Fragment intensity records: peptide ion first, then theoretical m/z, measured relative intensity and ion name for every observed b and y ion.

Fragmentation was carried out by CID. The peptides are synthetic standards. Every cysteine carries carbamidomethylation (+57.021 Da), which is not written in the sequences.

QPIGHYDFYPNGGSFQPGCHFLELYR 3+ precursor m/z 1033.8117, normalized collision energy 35
<peaks>
338.18 | 2.00% y2
339.20 | 2.00% b3
420.73 | 1.00% y6++
451.27 | 10.00% y3
489.26 | 3.00% y7++
561.26 | 3.00% b9++
569.28 | 5.00% y8++
580.31 | 9.00% y4
597.79 | 6.00% y9++
609.78 | 2.00% b10++
646.32 | 77.98% y10++
666.80 | 3.00% b11++
693.39 | 9.00% y5
695.31 | 5.00% b12++
696.35 | 1.00% b6
710.35 | 4.00% y11++
723.83 | 2.00% b13++
767.34 | 3.00% b14++
783.88 | 11.00% y12++
811.37 | 5.00% b7
827.40 | 12.00% y13++
840.46 | 18.99% y6
855.91 | 8.00% y14++
884.42 | 18.01% y15++
904.90 | 21.00% b16++
941.44 | 24.00% y16++
953.43 | 9.00% b17++
958.44 | 11.00% b8
977.52 | 16.00% y7
981.94 | 16.00% b18++
989.97 | 100.00% y17++
1061.96 | 3.00% b19++
1071.50 | 22.00% y18++
1121.51 | 16.00% b9
1130.49 | 3.00% b20++
1137.55 | 7.00% y8
1145.03 | 20.00% y19++
1194.57 | 13.00% y9
1202.54 | 25.00% y20++
1204.02 | 18.01% b21++
1218.56 | 4.00% b10
1260.56 | 3.00% b22++
1284.08 | 30.00% y21++
1291.63 | 85.99% y10
1325.08 | 5.00% b23++
1352.61 | 10.00% y22++
1381.63 | 10.00% b24++
1389.62 | 4.00% b12
1419.68 | 7.00% y11
1437.66 | 15.00% y24++
1446.64 | 3.00% b13
1463.16 | 2.00% b25++
1486.18 | 3.00% y25++
1533.68 | 2.00% b14
1566.75 | 2.00% y12
1653.78 | 1.00% y13
1710.81 | 2.00% y14
1808.80 | 2.00% b16
</peaks>

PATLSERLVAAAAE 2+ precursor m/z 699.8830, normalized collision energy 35
<peaks>
219.10 | 4.00% y2
270.14 | 1.00% b3
290.13 | 8.00% y3
361.17 | 7.00% y4
432.21 | 12.00% y5
434.75 | 2.00% b8++
470.26 | 2.00% b5
484.28 | 6.00% b9++
519.80 | 18.01% b10++
531.28 | 2.00% y6
555.32 | 58.01% b11++
565.31 | 2.00% y11++
590.84 | 100.00% b12++
599.30 | 1.00% b6
626.36 | 54.00% b13++
644.36 | 2.00% y7
755.40 | 4.00% b7
800.46 | 2.00% y8
868.49 | 7.00% b8
929.51 | 2.00% y9
967.56 | 41.99% b9
1016.54 | 4.00% y10
1038.59 | 23.00% b10
1109.63 | 31.01% b11
1180.67 | 13.00% b12
1230.67 | 2.00% y12
1251.71 | 1.00% b13
</peaks>

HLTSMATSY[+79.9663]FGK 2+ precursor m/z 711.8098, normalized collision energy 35
<peaks>
251.15 | 36.01% b2
351.20 | 7.00% y3
352.20 | 5.00% b3
371.68 | 3.00% b7++
391.66 | 2.00% y6++
439.23 | 3.00% b4
536.71 | 3.00% b9++
570.27 | 11.00% b5
586.74 | 3.00% y10++
594.23 | 8.00% y4
610.25 | 3.00% b10++
638.76 | 5.00% b11++
641.31 | 15.00% b6
643.28 | 5.00% y11++
681.26 | 34.01% y5
742.36 | 3.00% b7
782.31 | 16.00% y6
829.39 | 3.00% b8
853.35 | 24.00% y7
984.39 | 10.00% y8
1071.42 | 25.00% y9
1072.42 | 10.00% b9
1172.47 | 100.00% y10
1219.49 | 7.00% b10
1276.51 | 14.00% b11
1285.55 | 14.00% y11
</peaks>

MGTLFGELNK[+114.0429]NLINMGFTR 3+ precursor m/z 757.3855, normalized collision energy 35
<peaks>
276.17 | 5.00% y2
290.12 | 7.00% b3
363.17 | 3.00% y6++
403.20 | 8.00% b4
419.72 | 5.00% y7++
423.24 | 7.00% y3
476.26 | 3.00% y8++
480.26 | 33.01% y4
533.28 | 10.00% y9++
550.27 | 14.00% b5
603.30 | 5.00% b10++
607.29 | 6.00% b6
611.30 | 24.00% y5
654.35 | 16.00% y10++
660.32 | 12.00% b11++
711.37 | 17.00% y11++
716.87 | 28.00% b12++
725.34 | 100.00% y6
736.33 | 29.00% b7
767.91 | 12.00% y12++
773.41 | 7.00% b13++
830.43 | 7.00% b14++
832.43 | 21.00% y13++
838.42 | 58.01% y7
849.42 | 14.00% b8
860.94 | 49.00% y14++
895.95 | 6.00% b15++
924.46 | 10.00% b16++
934.48 | 100.00% y15++
951.51 | 15.00% y8
963.46 | 9.00% b9
991.02 | 14.00% y16++
997.99 | 8.00% b17++
1041.54 | 12.00% y17++
1048.52 | 6.00% b18++
1065.55 | 11.00% y9
1070.05 | 8.00% y18++
1205.60 | 3.00% b10
1319.64 | 1.00% b11
1432.73 | 1.00% b12
</peaks>

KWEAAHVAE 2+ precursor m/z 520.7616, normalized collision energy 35
<peaks>
148.06 | 1.00% y1
219.10 | 12.00% y2
299.15 | 1.00% y6++
315.18 | 3.00% b2
318.17 | 5.00% y3
362.18 | 50.98% b6++
411.72 | 64.01% b7++
444.22 | 3.00% b3
447.24 | 100.00% b8++
455.22 | 12.00% y4
456.71 | 8.00% y8++
515.26 | 2.00% b4
526.26 | 1.00% y5
586.30 | 10.00% b5
597.30 | 6.00% y6
723.36 | 30.00% b6
726.34 | 13.00% y7
822.43 | 22.00% b7
893.46 | 3.00% b8
912.42 | 37.01% y8
</peaks>

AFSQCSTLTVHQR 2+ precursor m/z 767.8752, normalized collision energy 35
<peaks>
219.11 | 1.00% b2
303.18 | 17.00% y2
306.14 | 2.00% b3
427.75 | 1.00% y7++
440.24 | 100.00% y3
539.30 | 41.99% y4
551.28 | 11.00% y9++
594.23 | 7.00% b5
615.31 | 12.00% y10++
616.79 | 3.00% b11++
640.35 | 83.01% y5
658.82 | 99.02% y11++
680.82 | 1.00% b12++
681.27 | 3.00% b6
732.36 | 21.00% y12++
753.44 | 35.01% y6
782.31 | 1.00% b7
854.48 | 30.00% y7
895.40 | 10.00% b8
941.52 | 58.98% y8
996.45 | 5.00% b9
1095.51 | 8.00% b10
1101.55 | 56.98% y9
1229.61 | 7.00% y10
1232.57 | 30.00% b11
1316.64 | 10.00% y11
1360.63 | 14.00% b12
</peaks>

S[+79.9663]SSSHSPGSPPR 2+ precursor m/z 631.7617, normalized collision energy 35
<peaks>
255.04 | 2.00% b2
272.17 | 2.00% y2
342.07 | 1.00% b3
369.22 | 45.00% y3
417.71 | 12.00% y8++
456.26 | 5.00% y4
461.23 | 14.00% y9++
496.18 | 7.00% b10++
504.75 | 15.00% y10++
513.28 | 5.00% y5
544.71 | 3.00% b11++
548.26 | 48.00% y11++
566.16 | 15.00% b5
610.33 | 100.00% y6
653.19 | 18.01% b6
697.36 | 50.00% y7
750.25 | 1.00% b7
807.27 | 1.00% b8
834.42 | 9.00% y8
894.30 | 12.00% b9
921.45 | 5.00% y9
991.35 | 1.00% b10
1088.40 | 1.00% b11
</peaks>

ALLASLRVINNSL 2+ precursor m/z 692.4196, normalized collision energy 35
<peaks>
219.13 | 2.00% y2
298.21 | 5.00% b3
333.18 | 5.00% y3
369.25 | 3.00% b4
412.77 | 3.00% b8++
447.22 | 30.00% y4
456.28 | 2.00% b5
526.33 | 5.00% b10++
543.82 | 4.00% y10++
560.30 | 10.00% y5
569.37 | 5.00% b6
583.36 | 20.00% b11++
600.36 | 5.00% y11++
626.87 | 58.98% b12++
656.90 | 2.00% y12++
659.37 | 8.00% y6
725.47 | 13.00% b7
815.47 | 9.00% y7
824.54 | 21.00% b8
928.56 | 4.00% y8
937.62 | 100.00% b9
1015.59 | 8.00% y9
1051.66 | 20.00% b10
1086.63 | 5.00% y10
1165.71 | 8.00% b11
1199.71 | 1.00% y11
</peaks>

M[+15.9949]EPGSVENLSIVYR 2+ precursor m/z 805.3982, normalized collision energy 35
<peaks>
277.09 | 2.00% b2
338.18 | 3.00% y2
437.25 | 6.00% y3
550.33 | 3.00% y4
617.26 | 4.00% b6
637.37 | 7.00% y5
667.36 | 100.00% y12++
746.30 | 3.00% b7
750.45 | 3.00% y6
864.49 | 4.00% y7
973.43 | 4.00% b9
993.54 | 10.00% y8
1060.46 | 1.00% b10
1092.60 | 6.00% y9
1173.55 | 3.00% b11
1179.64 | 1.00% y10
1236.66 | 2.00% y11
1272.61 | 3.00% b12
1333.71 | 16.00% y12
1435.68 | 1.00% b13
</peaks>

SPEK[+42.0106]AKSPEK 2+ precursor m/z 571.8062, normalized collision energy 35
<peaks>
185.09 | 6.00% b2
276.16 | 13.00% y2
314.13 | 32.01% b3
373.21 | 46.00% y3
385.71 | 2.00% b7++
415.24 | 25.00% y7++
460.24 | 99.02% y4
479.76 | 83.98% y8++
484.24 | 64.01% b4
498.75 | 13.00% b9++
528.29 | 64.99% y9++
555.28 | 100.00% b5
588.34 | 39.99% y5
659.37 | 64.01% y6
683.37 | 54.98% b6
770.40 | 50.00% b7
829.48 | 58.98% y7
867.46 | 3.00% b8
958.52 | 18.01% y8
996.50 | 83.01% b9
</peaks>

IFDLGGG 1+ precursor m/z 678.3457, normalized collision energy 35
<peaks>
261.16 | 6.00% b2
303.17 | 15.00% y4
376.19 | 91.02% b3
418.19 | 24.00% y5
489.27 | 56.01% b4
546.29 | 100.00% b5
565.26 | 12.00% y6
603.31 | 60.99% b6
</peaks>